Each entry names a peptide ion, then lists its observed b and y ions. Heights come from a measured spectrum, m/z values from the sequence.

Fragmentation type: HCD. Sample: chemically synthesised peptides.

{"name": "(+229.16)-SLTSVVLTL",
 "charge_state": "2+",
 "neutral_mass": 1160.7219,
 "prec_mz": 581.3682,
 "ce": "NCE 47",
 "mz_values": [132.102, 233.150, 317.202, 430.286, 531.334, 618.366, 717.434, 816.503],
 "intensity_values": [6, 18, 16, 22, 32, 100, 51, 13],
 "ion": ["y1", "y2", "b1", "b2", "b3", "b4", "b5", "b6"]}

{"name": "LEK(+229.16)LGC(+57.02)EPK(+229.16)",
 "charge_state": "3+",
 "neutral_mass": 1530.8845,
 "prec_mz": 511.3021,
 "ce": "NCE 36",
 "mz_values": [237.168, 243.134, 300.700, 376.276, 473.328, 600.392, 602.371, 645.386, 709.908, 713.476, 762.402, 770.497, 819.423, 930.528, 932.507, 1059.571],
 "intensity_values": [15, 8, 10, 27, 100, 27, 9, 12, 2, 5, 9, 7, 15, 2, 2, 2],
 "ion": ["y2++", "b2", "b3++", "y1", "y2", "b3", "y3", "y7++", "y8++", "b4", "y4", "b5", "y5", "b6", "y6", "b7"]}

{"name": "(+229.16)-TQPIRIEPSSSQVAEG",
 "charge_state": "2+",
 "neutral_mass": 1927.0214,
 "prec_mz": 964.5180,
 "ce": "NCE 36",
 "mz_values": [205.082, 276.119, 331.218, 459.276, 582.851, 626.367, 669.413, 669.883, 713.399, 777.428, 825.514, 826.962, 861.395, 862.481, 927.002, 1067.641, 1251.726, 1259.623, 1338.758, 1425.790, 1469.759, 1553.849],
 "intensity_values": [3, 3, 14, 18, 2, 3, 5, 6, 19, 100, 3, 35, 2, 23, 10, 11, 1, 1, 1, 4, 7, 5],
 "ion": ["y2", "y3", "b1", "b2", "b8++", "b9++", "b4", "b10++", "b11++", "b12++", "b5", "b13++", "y9", "b14++", "b15++", "b7", "b9", "y12", "b10", "b11", "y14", "b12"]}

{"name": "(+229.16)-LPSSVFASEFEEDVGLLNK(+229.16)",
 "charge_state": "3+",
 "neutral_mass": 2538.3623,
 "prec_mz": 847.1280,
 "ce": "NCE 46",
 "mz_values": [343.254, 376.276, 490.319, 527.339, 603.403, 614.371, 713.440, 716.487, 773.508, 860.508, 872.577, 931.545, 1018.577, 1147.620],
 "intensity_values": [89, 56, 55, 9, 33, 54, 100, 11, 29, 37, 5, 19, 13, 12],
 "ion": ["b1", "y1", "y2", "b3", "y3", "b4", "b5", "y4", "y5", "b6", "y6", "b7", "b8", "b9"]}

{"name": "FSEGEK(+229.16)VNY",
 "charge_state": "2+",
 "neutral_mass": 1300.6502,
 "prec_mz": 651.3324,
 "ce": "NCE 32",
 "mz_values": [182.081, 235.108, 296.124, 421.172, 454.240, 752.450, 881.493, 907.472, 938.514, 1006.541, 1067.557, 1154.589],
 "intensity_values": [13, 29, 21, 5, 8, 44, 22, 56, 100, 25, 48, 31],
 "ion": ["y1", "b2", "y2", "b4", "b6++", "y4", "y5", "b6", "y6", "b7", "y7", "y8"]}

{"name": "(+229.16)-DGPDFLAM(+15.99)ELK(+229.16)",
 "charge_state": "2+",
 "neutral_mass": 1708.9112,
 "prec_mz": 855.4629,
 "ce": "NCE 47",
 "mz_values": [345.197, 376.276, 402.219, 489.360, 499.271, 614.298, 618.402, 761.367, 874.451, 945.488],
 "intensity_values": [83, 47, 25, 22, 6, 100, 8, 27, 15, 8],
 "ion": ["b1", "y1", "b2", "y2", "b3", "b4", "y3", "b5", "b6", "b7"]}

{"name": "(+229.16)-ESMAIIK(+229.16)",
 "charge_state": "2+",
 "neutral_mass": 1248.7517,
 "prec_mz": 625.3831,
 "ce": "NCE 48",
 "mz_values": [359.213, 376.276, 446.245, 489.360, 577.285, 602.444, 648.322, 673.481, 761.406, 804.521, 874.491, 891.553],
 "intensity_values": [68, 65, 84, 41, 92, 13, 100, 9, 24, 3, 4, 2],
 "ion": ["b1", "y1", "b2", "y2", "b3", "y3", "b4", "y4", "b5", "y5", "b6", "y6"]}

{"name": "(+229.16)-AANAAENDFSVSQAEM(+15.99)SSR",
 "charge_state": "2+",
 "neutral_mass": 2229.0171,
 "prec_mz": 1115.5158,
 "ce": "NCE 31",
 "mz_values": [301.207, 372.244, 486.287, 557.324, 628.362, 757.404, 911.389, 986.474, 1133.542, 1244.558],
 "intensity_values": [17, 33, 17, 17, 50, 33, 17, 100, 17, 50],
 "ion": ["b1", "b2", "b3", "b4", "b5", "b6", "y8", "b8", "b9", "y11"]}

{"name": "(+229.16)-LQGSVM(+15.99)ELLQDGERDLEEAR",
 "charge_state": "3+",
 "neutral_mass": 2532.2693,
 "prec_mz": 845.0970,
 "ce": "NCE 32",
 "mz_values": [175.119, 246.156, 343.254, 375.199, 444.730, 471.313, 504.241, 528.334, 537.762, 595.276, 615.366, 617.325, 714.435, 715.847, 732.352, 772.389, 836.910, 901.469, 958.983, 990.513, 1015.525, 1031.989, 1074.517, 1080.046, 1096.018, 1103.597, 1144.568, 1180.086, 1216.681, 1459.766],
 "intensity_values": [16, 67, 17, 14, 12, 8, 2, 3, 100, 2, 5, 16, 7, 2, 4, 13, 2, 1, 6, 7, 2, 3, 3, 7, 3, 4, 15, 3, 2, 6],
 "ion": ["y1", "y2", "b1", "y3", "y7++", "b2", "y4", "b3", "y9++", "y10++", "b4", "y5", "b5", "y12++", "y6", "y13++", "y14++", "b14++", "b15++", "b7", "b16++", "y18++", "y9", "b17++", "y19++", "b8", "b18++", "b19++", "b9", "b11"]}

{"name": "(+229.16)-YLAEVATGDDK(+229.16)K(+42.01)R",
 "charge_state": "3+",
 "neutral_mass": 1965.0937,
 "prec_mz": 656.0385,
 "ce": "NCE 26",
 "mz_values": [175.119, 345.224, 351.745, 393.234, 409.258, 466.772, 495.283, 506.318, 545.806, 577.355, 581.325, 630.859, 695.380, 702.482, 706.397, 730.899, 787.441, 805.466, 811.445, 876.503, 896.498, 977.551, 989.558, 1090.605, 1149.599, 1161.643, 1264.626],
 "intensity_values": [20, 3, 100, 22, 94, 5, 6, 12, 8, 10, 7, 34, 7, 2, 31, 14, 18, 13, 5, 7, 13, 3, 2, 2, 10, 3, 8],
 "ion": ["y1", "y2", "y3++", "b1", "y4++", "y5++", "y6++", "b2", "y7++", "b3", "y8++", "y9++", "y10++", "y3", "b4", "y11++", "y12++", "b5", "b11++", "b6", "b12++", "b7", "y6", "y7", "b9", "y8", "b10"]}

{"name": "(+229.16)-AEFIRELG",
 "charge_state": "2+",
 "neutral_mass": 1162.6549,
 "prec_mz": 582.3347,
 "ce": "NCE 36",
 "mz_values": [189.123, 301.207, 423.755, 430.250, 488.277, 544.819, 577.318, 587.351, 690.402, 734.420, 863.462],
 "intensity_values": [9, 17, 38, 36, 28, 12, 100, 6, 50, 29, 25],
 "ion": ["y2", "b1", "b5++", "b2", "b6++", "b7++", "b3", "y5", "b4", "y6", "y7"]}

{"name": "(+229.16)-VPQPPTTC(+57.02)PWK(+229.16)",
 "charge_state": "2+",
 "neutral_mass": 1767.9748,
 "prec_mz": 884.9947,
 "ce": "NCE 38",
 "mz_values": [329.239, 376.276, 426.291, 554.350, 559.797, 562.355, 608.323, 659.408, 720.879, 819.438, 920.486, 1021.534, 1118.587, 1215.639, 1440.751],
 "intensity_values": [100, 34, 8, 28, 10, 7, 73, 75, 1, 18, 11, 6, 14, 43, 7],
 "ion": ["b1", "y1", "b2", "b3", "y7++", "y2", "y8++", "y3", "y10++", "y4", "y5", "y6", "y7", "y8", "y10"]}

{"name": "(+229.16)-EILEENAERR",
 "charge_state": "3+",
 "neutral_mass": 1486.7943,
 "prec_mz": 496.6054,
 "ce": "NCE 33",
 "mz_values": [166.114, 175.119, 266.154, 323.175, 331.220, 359.213, 387.696, 452.218, 460.263, 472.297, 508.760, 531.300, 565.302, 585.381, 645.343, 657.349, 714.424, 843.466, 957.509, 1028.546, 1157.589],
 "intensity_values": [100, 29, 8, 60, 7, 15, 71, 5, 4, 60, 4, 3, 14, 44, 5, 24, 44, 22, 3, 3, 15],
 "ion": ["y2++", "y1", "y4++", "y5++", "y2", "b1", "y6++", "y7++", "y3", "b2", "y8++", "y4", "y9++", "b3", "y5", "b9++", "b4", "b5", "b6", "b7", "b8"]}

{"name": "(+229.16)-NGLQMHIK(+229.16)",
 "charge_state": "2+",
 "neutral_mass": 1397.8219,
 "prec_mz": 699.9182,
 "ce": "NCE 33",
 "mz_values": [344.213, 376.276, 401.235, 489.360, 514.319, 528.315, 626.419, 642.377, 757.459, 773.418, 885.518, 910.477, 1023.561, 1055.623],
 "intensity_values": [13, 100, 13, 43, 17, 4, 26, 35, 17, 26, 13, 30, 13, 9],
 "ion": ["b1", "y1", "b2", "y2", "b3", "y7++", "y3", "b4", "y4", "b5", "y5", "b6", "b7", "y7"]}